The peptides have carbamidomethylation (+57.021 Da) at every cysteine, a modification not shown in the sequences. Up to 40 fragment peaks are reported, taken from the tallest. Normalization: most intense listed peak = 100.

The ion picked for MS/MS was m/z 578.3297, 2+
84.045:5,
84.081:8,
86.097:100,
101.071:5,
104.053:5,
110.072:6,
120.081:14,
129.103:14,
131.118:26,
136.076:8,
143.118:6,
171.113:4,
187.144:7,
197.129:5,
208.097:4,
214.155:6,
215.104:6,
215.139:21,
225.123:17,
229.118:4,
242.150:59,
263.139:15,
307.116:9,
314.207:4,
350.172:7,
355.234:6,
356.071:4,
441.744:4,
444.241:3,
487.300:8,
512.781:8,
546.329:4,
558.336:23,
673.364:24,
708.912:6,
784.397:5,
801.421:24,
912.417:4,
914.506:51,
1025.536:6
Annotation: imm(Q-NH3) 84.045, imm(L/I) 86.097, imm(Q) 101.071, a2 214.155, b2-NH3 225.123, b2 242.150, b3 355.234, b8++ 441.744, y5 487.300, y10-H2O++ 512.781, y6 558.336, y7 673.364, y8-NH3 784.397, y8 801.421, y9 914.506, y10-NH3 1025.536
Assignment: IQLQDAGRIAA
Confidence: 99%
Theoretical neutral mass: 1154.6408 Da; Precursor mass error: +3.5 ppm; Precursor neutral mass: 1154.645 Da; Order not fixed by the main ion series: I1-Q2, G7-R8, I9-A11

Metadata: Species: Homo sapiens. Experimental condition: material: glioblastoma cell line cells. Fragmentation type: HCD.